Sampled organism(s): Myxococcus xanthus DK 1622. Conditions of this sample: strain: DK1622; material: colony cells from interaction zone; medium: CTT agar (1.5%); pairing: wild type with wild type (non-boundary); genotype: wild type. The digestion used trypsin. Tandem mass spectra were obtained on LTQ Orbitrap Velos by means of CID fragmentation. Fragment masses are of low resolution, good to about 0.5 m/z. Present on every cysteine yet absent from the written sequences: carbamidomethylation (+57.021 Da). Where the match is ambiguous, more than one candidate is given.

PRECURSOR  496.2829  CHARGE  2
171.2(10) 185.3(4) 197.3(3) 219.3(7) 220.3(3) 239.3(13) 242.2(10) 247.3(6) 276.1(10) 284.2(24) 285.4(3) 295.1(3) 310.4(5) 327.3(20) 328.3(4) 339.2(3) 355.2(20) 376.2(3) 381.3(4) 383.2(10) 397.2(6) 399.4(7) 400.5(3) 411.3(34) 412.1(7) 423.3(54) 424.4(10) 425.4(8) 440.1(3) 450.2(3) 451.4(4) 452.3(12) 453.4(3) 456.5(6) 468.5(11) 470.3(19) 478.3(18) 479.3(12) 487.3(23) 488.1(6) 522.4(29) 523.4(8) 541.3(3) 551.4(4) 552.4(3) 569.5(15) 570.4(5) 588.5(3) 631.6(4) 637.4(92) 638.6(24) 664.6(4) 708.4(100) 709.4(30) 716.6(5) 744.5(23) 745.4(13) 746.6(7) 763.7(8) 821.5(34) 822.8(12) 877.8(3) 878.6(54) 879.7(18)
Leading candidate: IGLADVFTR - very high, 99%
Theoretical neutral mass: 990.5498 Da
Error: +1.4 ppm
Matched intensity: 72%
Organism: Myxococcus xanthus
Neutral mass: 990.551 Da
Order not fixed by the main ion series: T8-R9
Fragment matches:
171.2  b2
276.1  y2
284.2  b3
327.3  a4
355.2  b4
411.3  y7++
423.3  y3
424.4  y3 13C
452.3  b5-H2O
453.4  b5-H2O 13C
470.3  b5
487.3  parent-H2O++
522.4  y4
523.4  y4 13C
551.4  b6-H2O
569.5  b6
570.4  b6 13C
637.4  y5
638.6  y5 13C
708.4  y6
709.4  y6 13C
716.6  b7
821.5  y7
878.6  y8
879.7  y8 13C